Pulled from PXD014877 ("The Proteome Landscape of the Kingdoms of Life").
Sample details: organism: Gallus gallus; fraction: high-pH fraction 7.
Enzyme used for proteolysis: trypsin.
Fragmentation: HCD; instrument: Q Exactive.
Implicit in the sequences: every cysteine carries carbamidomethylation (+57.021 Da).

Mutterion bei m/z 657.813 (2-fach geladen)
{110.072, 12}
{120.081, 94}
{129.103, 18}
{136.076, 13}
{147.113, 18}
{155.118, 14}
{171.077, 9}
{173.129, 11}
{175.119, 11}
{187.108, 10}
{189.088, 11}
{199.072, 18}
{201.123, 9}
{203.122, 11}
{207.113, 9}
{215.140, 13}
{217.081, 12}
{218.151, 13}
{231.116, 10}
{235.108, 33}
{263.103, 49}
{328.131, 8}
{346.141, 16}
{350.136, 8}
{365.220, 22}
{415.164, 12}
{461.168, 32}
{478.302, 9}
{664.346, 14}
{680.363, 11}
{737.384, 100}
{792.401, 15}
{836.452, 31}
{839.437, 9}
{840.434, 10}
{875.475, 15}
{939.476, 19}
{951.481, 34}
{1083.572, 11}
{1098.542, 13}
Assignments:
  147.113 y1
  218.151 y2
  365.220 y3
  478.302 y4
  680.363 y6
  737.384 y7
  836.452 y8
  951.481 y9
  1098.542 y10
  217.081 b2
  129.103 y1-H2O
  201.123 y2-NH3
  199.072 b2-H2O
  346.141 b3-H2O
  461.168 b4-H2O
  189.088 a2
  207.113 internal SF-CO
  235.108 internal SF
  263.103 internal FD
  350.136 internal SFD
  120.081 immonium F
Shortlist:
1) ESFDVGSDIFAK: 99%
Mods: none
Molecular formula: C59H87N13O21
Monoisotopic mass: 1313.6139 Da
Matched intensity: 71%
Cleavages seen: 9 of 11
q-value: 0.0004
Observed mass: 1313.611 Da